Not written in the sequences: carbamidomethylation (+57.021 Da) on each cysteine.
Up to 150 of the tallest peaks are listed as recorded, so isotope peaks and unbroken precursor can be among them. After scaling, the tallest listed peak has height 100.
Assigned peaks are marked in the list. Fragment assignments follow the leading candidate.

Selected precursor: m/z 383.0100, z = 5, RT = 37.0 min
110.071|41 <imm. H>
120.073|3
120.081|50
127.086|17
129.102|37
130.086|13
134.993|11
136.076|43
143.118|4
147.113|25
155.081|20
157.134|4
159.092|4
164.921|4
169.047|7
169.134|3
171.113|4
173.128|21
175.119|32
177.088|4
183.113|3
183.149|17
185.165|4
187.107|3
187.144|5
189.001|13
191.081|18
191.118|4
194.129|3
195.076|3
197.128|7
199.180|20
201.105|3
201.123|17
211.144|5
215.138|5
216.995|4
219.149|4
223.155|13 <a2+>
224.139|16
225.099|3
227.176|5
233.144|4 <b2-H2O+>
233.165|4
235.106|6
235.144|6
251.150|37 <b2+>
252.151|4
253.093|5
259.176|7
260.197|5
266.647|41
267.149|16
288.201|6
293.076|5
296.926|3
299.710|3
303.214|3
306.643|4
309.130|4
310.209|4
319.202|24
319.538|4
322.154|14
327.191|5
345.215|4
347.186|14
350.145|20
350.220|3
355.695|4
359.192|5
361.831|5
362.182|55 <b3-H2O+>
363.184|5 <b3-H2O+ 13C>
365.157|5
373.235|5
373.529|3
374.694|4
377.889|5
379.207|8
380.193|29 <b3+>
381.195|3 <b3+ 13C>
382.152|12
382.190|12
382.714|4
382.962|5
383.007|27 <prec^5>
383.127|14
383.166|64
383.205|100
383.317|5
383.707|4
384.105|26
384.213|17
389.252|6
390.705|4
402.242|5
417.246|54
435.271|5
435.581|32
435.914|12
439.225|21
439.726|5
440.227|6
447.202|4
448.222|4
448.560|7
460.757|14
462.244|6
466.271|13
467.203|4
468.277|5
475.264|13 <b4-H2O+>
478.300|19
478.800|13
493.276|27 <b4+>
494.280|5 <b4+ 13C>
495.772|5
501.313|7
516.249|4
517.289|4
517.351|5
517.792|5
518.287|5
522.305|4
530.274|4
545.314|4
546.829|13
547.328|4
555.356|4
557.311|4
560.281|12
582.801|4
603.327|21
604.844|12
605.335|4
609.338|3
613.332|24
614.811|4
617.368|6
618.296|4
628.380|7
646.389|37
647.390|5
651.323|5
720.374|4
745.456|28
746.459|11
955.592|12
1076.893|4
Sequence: HLEINPDHPIVETLRQ
ID confidence: tentative, 60%
Lower-ranked matches: -
Precursor neutral mass: 1910.014 Da

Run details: This sample is of Homo sapiens origin. Fragmentation | HCD.